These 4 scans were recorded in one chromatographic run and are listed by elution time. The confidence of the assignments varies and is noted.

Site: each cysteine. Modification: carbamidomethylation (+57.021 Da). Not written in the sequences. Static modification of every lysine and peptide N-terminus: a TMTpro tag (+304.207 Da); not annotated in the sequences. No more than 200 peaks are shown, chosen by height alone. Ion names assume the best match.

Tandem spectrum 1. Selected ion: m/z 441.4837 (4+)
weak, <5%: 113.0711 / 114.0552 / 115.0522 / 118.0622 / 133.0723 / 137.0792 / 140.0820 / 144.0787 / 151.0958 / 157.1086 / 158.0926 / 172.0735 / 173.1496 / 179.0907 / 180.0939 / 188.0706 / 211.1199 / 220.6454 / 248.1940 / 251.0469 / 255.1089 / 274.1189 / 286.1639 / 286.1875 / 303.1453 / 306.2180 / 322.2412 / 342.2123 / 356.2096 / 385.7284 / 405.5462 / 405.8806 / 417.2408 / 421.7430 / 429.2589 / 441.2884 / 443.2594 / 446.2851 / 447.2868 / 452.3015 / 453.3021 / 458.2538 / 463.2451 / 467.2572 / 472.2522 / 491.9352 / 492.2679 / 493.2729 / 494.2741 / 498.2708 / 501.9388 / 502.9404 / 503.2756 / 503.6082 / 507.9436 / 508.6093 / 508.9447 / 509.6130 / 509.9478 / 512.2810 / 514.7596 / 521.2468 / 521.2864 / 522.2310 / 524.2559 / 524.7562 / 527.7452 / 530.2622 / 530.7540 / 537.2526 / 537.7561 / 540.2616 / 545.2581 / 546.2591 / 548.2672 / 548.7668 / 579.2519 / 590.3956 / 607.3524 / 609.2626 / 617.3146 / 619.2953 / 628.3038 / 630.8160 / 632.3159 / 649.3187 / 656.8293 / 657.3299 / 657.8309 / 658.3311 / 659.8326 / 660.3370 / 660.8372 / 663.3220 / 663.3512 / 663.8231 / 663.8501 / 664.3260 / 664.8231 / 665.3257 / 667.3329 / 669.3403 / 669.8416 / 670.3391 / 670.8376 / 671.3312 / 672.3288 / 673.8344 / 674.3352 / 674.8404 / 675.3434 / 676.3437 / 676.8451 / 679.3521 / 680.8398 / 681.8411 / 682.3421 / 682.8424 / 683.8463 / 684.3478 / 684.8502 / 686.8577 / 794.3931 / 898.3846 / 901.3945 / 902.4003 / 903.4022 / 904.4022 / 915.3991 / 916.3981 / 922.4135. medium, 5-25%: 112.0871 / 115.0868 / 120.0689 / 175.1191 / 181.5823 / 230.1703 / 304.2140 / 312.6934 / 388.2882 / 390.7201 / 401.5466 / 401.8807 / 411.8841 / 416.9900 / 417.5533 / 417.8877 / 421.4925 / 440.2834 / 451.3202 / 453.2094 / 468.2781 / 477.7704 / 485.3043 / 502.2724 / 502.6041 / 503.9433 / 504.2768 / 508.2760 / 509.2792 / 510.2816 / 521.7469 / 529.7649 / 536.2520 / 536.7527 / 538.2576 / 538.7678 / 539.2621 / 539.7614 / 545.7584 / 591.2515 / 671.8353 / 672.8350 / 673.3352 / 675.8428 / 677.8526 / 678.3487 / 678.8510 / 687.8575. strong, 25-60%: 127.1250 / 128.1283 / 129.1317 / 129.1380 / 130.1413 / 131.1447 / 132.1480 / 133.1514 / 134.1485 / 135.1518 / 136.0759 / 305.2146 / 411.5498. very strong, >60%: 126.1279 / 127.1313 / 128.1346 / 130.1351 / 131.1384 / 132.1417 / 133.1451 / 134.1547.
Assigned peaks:
y1: 451.32
y2^2+: 304.21
y4^2+: 443.26
b1: 468.28
b2^2+: 312.69
b3^2+: 356.21
y2-NH3: 590.40
y5-H3PO4^2+: 477.77
y6-H3PO4^2+: 521.29
b2-NH3: 607.35
b4-H3PO4^2+: 390.72
b5-H3PO4^2+: 472.25
b6-H3PO4^2+: 529.76
p-H3PO4^4+: 416.99
imm. R-NH3: 112.09
imm. Y: 136.08
whole tag: 305.21
tag reporter: 126.13
tag reporter: 127.13
tag reporter: 127.13
tag reporter: 128.13
tag reporter: 128.13
tag reporter: 129.13
tag reporter: 129.14
tag reporter: 130.14
tag reporter: 130.14
tag reporter: 131.14
tag reporter: 131.14
tag reporter: 132.14
tag reporter: 132.15
tag reporter: 133.15
tag reporter: 133.15
tag reporter: 134.15
tag reporter: 134.15
tag reporter: 135.15
imm. Y isotope: 137.08
whole tag isotope: 306.22
p-H3PO4^4+ isotope: 417.24
b6-H3PO4^2+ isotope: 530.26
Sequences that fit:
1. YRSS[+79.9663]YDRK	80%
2. YRS[+79.9663]SYDRK	15%
Same sequence; the site is what is uncertain.

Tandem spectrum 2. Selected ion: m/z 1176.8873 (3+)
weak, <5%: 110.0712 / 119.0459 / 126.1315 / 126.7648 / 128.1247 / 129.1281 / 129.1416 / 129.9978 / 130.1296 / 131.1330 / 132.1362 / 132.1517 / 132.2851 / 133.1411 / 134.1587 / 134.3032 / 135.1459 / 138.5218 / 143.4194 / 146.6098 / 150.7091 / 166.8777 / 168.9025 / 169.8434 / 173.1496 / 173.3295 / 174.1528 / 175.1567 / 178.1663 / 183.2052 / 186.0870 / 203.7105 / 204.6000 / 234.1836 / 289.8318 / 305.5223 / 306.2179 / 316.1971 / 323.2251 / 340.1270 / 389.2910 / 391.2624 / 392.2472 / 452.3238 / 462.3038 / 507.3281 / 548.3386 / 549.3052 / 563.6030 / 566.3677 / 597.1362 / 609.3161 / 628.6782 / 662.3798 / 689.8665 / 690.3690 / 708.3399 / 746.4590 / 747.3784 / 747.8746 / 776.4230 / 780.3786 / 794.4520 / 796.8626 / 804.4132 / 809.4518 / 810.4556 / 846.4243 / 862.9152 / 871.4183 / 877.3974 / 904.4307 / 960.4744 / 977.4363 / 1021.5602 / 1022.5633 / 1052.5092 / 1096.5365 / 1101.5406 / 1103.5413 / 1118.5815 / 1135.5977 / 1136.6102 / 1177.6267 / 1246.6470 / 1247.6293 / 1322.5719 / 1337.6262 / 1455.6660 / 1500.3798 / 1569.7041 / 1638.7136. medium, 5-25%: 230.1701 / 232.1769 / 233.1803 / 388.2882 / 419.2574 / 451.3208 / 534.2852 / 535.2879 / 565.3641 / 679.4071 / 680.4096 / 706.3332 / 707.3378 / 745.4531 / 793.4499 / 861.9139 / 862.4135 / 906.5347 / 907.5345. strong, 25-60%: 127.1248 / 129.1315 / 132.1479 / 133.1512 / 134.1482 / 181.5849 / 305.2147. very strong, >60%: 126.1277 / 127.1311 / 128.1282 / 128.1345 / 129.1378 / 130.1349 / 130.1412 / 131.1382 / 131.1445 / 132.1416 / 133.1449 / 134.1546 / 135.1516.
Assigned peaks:
y1: 451.32
y2: 565.36
y3: 679.41
y4: 793.45
y5: 906.53
y6: 1021.56
y7: 1135.60
b1: 419.26
b2: 534.29
b4: 706.33
b6: 877.40
y2-NH3: 548.34
y3-NH3: 662.38
y4-NH3: 776.42
y7-NH3: 1118.58
y8-NH3: 1246.65
y12-NH3^2+: 846.42
b8-H3PO4^2+: 689.87
b9-H3PO4^2+: 747.38
b11-H3PO4^2+: 861.91
a1: 391.26
internal GQ: 186.09
whole tag: 305.21
tag reporter: 126.13
tag reporter: 126.13
tag reporter: 127.12
tag reporter: 127.13
tag reporter: 128.12
tag reporter: 128.13
tag reporter: 128.13
tag reporter: 129.13
tag reporter: 129.13
tag reporter: 129.14
tag reporter: 129.14
tag reporter: 130.13
tag reporter: 130.13
tag reporter: 130.14
tag reporter: 131.13
tag reporter: 131.14
tag reporter: 131.14
tag reporter: 132.14
tag reporter: 132.14
tag reporter: 132.15
tag reporter: 132.15
tag reporter: 133.14
tag reporter: 133.14
tag reporter: 133.15
tag reporter: 134.15
tag reporter: 134.15
tag reporter: 134.16
tag reporter: 135.15
tag reporter: 135.15
whole tag isotope: 306.22
y1 isotope: 452.32
b2 isotope: 535.29
y2 isotope: 566.37
y3 isotope: 680.41
b8-H3PO4^2+ isotope: 690.37
b4 isotope: 707.34
b4 2nd isotope: 708.34
b9-H3PO4^2+ isotope: 747.87
y4 isotope: 794.45
b11-H3PO4^2+ isotope: 862.41
b11-H3PO4^2+ 2nd isotope: 862.92
y5 isotope: 907.53
y7 isotope: 1136.61
Sequences that fit:
1. NDGDGNKS[+79.9663]DNDM[+15.9949]LGQQNDLNNNK	99%

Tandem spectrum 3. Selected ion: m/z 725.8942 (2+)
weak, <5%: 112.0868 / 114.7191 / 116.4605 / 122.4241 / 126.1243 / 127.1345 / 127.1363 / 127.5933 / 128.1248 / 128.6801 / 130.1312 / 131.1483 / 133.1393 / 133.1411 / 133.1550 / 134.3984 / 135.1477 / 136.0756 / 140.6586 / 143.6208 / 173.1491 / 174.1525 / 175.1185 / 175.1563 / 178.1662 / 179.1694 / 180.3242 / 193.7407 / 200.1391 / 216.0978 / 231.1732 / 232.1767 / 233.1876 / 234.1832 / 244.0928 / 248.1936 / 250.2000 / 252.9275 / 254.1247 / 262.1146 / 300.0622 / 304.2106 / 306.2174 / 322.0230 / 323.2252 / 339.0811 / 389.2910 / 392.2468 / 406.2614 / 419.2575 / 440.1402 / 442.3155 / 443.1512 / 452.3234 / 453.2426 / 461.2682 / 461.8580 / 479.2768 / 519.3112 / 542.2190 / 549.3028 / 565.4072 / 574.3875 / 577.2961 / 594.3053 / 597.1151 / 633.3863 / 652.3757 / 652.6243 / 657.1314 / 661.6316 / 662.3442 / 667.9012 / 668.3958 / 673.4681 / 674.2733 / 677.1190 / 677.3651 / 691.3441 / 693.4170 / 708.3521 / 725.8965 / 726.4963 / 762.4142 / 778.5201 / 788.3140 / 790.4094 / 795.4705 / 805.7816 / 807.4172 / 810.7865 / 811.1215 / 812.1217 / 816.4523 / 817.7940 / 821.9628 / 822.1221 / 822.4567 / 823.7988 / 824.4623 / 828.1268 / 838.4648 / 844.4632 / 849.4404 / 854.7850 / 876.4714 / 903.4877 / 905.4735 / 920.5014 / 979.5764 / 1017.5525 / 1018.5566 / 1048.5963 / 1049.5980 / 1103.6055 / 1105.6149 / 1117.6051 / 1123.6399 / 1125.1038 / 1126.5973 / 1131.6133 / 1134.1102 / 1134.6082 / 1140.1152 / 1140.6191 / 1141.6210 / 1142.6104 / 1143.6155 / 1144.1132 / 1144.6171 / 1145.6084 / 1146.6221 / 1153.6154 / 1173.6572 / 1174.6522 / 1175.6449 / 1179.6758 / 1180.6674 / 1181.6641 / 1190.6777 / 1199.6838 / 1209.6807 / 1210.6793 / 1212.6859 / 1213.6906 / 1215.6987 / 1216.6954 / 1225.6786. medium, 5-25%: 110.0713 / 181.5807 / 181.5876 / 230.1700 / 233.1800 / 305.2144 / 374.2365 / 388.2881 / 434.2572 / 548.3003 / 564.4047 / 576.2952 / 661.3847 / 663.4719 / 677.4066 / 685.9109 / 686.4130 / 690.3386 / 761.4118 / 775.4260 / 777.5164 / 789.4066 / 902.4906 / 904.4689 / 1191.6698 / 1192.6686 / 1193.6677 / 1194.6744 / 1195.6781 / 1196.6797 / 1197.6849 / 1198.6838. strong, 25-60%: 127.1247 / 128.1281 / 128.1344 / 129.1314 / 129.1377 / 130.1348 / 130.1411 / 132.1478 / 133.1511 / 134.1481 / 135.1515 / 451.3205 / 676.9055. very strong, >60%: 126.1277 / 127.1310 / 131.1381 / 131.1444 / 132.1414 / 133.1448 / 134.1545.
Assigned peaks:
y1: 451.32
y2: 564.40
y3: 663.47
y4: 777.52
y6: 979.58
b3: 674.27
b4: 788.31
b2-H3PO4: 461.27
b3-H3PO4: 576.30
b4-H3PO4: 690.34
b5-H3PO4: 789.41
b6-H3PO4: 902.49
p-H3PO4^2+: 676.91
p^2+: 725.90
whole tag: 305.21
tag reporter: 126.12
tag reporter: 126.13
tag reporter: 127.12
tag reporter: 127.13
tag reporter: 127.13
tag reporter: 127.14
tag reporter: 128.12
tag reporter: 128.13
tag reporter: 128.13
tag reporter: 129.13
tag reporter: 129.14
tag reporter: 130.13
tag reporter: 130.13
tag reporter: 130.14
tag reporter: 131.14
tag reporter: 131.14
tag reporter: 131.15
tag reporter: 132.14
tag reporter: 132.15
tag reporter: 133.14
tag reporter: 133.14
tag reporter: 133.14
tag reporter: 133.15
tag reporter: 133.16
tag reporter: 134.15
tag reporter: 134.15
tag reporter: 135.15
tag reporter: 135.15
whole tag isotope: 306.22
y1 isotope: 452.32
y2 isotope: 565.41
b3-H3PO4 isotope: 577.30
p-H3PO4^2+ isotope: 677.41
b4-H3PO4 isotope: 691.34
y4 isotope: 778.52
b5-H3PO4 isotope: 790.41
b6-H3PO4 isotope: 903.49
Sequences that fit:
1. S[+79.9663]SDNVLK	90%
2. SS[+79.9663]DNVLK	10%
Same sequence; the site is what is uncertain.

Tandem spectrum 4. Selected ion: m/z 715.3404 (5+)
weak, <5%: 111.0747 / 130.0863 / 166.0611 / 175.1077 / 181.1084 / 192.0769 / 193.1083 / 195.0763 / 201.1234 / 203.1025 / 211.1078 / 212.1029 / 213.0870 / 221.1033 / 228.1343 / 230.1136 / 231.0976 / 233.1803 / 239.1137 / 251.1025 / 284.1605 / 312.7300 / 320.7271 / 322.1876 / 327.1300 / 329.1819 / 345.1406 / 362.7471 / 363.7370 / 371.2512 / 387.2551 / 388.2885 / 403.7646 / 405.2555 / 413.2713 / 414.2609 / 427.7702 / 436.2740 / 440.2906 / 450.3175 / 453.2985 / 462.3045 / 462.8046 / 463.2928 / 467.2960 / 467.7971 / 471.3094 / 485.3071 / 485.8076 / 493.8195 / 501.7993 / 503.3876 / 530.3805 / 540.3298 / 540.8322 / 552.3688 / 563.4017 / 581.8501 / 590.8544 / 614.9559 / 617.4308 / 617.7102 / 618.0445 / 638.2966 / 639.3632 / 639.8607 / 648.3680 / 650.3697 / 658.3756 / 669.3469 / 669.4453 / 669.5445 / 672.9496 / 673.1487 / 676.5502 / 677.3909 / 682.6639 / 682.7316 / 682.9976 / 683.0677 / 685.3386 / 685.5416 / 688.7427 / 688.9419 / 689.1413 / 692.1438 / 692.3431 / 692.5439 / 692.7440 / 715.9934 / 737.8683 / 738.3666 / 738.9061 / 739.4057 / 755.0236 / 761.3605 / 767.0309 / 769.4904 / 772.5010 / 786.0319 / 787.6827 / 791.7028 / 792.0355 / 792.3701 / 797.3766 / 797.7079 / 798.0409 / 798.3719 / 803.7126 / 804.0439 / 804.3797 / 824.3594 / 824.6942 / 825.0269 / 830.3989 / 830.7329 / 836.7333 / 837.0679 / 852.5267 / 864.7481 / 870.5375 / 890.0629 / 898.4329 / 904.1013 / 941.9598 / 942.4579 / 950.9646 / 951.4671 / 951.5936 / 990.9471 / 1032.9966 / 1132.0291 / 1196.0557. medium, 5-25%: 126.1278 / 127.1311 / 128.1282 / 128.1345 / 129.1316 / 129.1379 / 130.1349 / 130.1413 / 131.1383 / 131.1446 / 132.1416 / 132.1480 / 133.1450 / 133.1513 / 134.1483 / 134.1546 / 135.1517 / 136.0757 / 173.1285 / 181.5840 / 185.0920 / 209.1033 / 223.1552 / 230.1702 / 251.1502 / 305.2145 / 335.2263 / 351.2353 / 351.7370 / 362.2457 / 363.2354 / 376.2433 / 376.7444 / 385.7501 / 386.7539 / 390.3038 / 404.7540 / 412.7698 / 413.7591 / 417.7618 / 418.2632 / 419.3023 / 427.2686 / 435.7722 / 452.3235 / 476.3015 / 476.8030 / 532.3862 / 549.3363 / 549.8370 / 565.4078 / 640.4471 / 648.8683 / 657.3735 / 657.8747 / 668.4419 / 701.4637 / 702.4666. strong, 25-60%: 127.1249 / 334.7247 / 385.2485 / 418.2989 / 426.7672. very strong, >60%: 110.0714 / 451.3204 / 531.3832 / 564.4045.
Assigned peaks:
y1: 451.32
y2: 564.40
y3: 701.46
y3^2+: 351.24
y4: 772.50
y4^2+: 386.75
y6^2+: 501.80
y12^3+: 614.96
y21^5+: 581.85
b1: 418.30
b2: 531.38
b3: 668.44
b3^2+: 334.72
b4: 769.49
b4^2+: 385.25
y10-H3PO4^2+: 737.87
b4-H2O^2+: 376.24
b5-H3PO4: 852.53
b5-H3PO4^2+: 426.77
b6-H3PO4: 951.59
b6-H3PO4^2+: 476.30
b7-H3PO4^2+: 540.33
b8-H3PO4^2+: 590.85
b9-H3PO4^2+: 648.37
a1: 390.30
a2: 503.39
a3: 640.45
internal AH-CO: 181.11
internal ET-CO: 203.10
internal AH: 209.10
internal QT-H2O: 212.10
internal ET-H2O: 213.09
internal HT-H2O: 221.10
internal LH-CO: 223.16
internal VQ: 228.13
internal QT: 230.11
internal ET: 231.10
internal HT: 239.11
internal YS: 251.10
internal LH: 251.15
internal AHL: 322.19
internal QTD-H2O: 327.13
internal VQT: 329.18
internal QTD: 345.14
imm. H: 110.07
imm. Y: 136.08
whole tag: 305.21
tag reporter: 126.13
tag reporter: 127.12
tag reporter: 127.13
tag reporter: 128.13
tag reporter: 128.13
tag reporter: 129.13
tag reporter: 129.14
tag reporter: 130.13
tag reporter: 130.14
tag reporter: 131.14
tag reporter: 131.14
tag reporter: 132.14
tag reporter: 132.15
tag reporter: 133.15
tag reporter: 133.15
tag reporter: 134.15
tag reporter: 134.15
tag reporter: 135.15
imm. H isotope: 111.07
b3^2+ isotope: 335.23
y3^2+ isotope: 351.74
b4-H2O^2+ isotope: 376.74
b4^2+ isotope: 385.75
y4^2+ isotope: 387.26
b1 isotope: 419.30
b5-H3PO4^2+ isotope: 427.27
b5-H3PO4^2+ 2nd isotope: 427.77
y1 isotope: 452.32
b6-H3PO4^2+ isotope: 476.80
b2 isotope: 532.39
b7-H3PO4^2+ isotope: 540.83
y2 isotope: 565.41
b9-H3PO4^2+ isotope: 648.87
b3 isotope: 669.45
y3 isotope: 702.47
y10-H3PO4^2+ isotope: 738.37
Sequences that fit:
1. ILHTT[+79.9663]VQTDYSSNRS[+79.9663]NCETEAHLK	15%
2. ILHTT[+79.9663]VQTDYSS[+79.9663]NRSNCETEAHLK	15%
3. ILHTT[+79.9663]VQTDYS[+79.9663]SNRSNCETEAHLK	10%
4. ILHTTVQT[+79.9663]DYSSNRS[+79.9663]NCETEAHLK	10%
Same sequence; the site is what is uncertain.

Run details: In terms of species, the sample is from Plasmodium falciparum 3D7. The study examines how stimulation loop phosphorylation (T695) and cGMP binding regulate the Plasmodium falciparum cGMP-dependent protein kinase PKG during egress. Schizonts from a PKG-GFP control line and rapamycin-treated T695A and T695E mutant lines were synchronised with compound 2, released for 15 minutes, and profiled by TMTpro 18-plex phosphoproteomics. All conditions are mixed in each run. Saponin-lysed schizonts, urea extraction, LysC/trypsin digestion, TMTpro 18-plex labelling, SMOAC (TiO2 and Fe-NTA) phosphopeptide enrichment, high-pH reversed-phase fractionation; nanoLC on 50 cm EASY-Spray column, Orbitrap DDA with HCD MS2 and SPS MS3. Sample conditions: strain: 3D7; material: schizonts; treatment: compound 2 for 2 h then washout for 15 min; extract: phosphopeptides (SMOAC TiO2 and Fe-NTA), high pH reversed-phase fraction; tmt mix: PKG-GFP control, pkg T695A and pkg T695E lines (rapamycin treated), 3 biological x 2 technical replicates; fraction: 4. The digest was prepared with trypsin. Fragmentation was carried out by HCD, with Orbitrap Eclipse as the instrument.